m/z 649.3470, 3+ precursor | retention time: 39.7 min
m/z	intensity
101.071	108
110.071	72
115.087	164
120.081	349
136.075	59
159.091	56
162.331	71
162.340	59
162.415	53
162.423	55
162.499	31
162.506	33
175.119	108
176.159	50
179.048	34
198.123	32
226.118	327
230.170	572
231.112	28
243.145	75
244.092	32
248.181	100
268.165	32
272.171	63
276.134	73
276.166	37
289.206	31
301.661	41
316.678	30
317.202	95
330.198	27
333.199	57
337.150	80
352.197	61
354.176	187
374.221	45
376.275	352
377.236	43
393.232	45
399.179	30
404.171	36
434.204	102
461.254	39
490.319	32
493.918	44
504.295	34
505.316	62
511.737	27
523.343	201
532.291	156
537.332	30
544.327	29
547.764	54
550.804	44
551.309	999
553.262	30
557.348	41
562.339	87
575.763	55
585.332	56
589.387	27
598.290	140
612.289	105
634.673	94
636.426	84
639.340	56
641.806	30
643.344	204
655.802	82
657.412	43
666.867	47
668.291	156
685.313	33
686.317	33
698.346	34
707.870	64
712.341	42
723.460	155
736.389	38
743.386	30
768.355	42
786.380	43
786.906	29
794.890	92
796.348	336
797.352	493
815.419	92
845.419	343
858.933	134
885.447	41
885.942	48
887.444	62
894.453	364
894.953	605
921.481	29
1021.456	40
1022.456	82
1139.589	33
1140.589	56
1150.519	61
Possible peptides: unassigned

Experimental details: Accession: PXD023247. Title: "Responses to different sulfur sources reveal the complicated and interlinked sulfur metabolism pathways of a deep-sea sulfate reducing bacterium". Sampled organism(s): Oceanidesulfovibrio marinus. The sample: run type: fraction series; strain: CS1; material: cells. Cleaved with trypsin. Acquisition: HCD on Q Exactive Plus.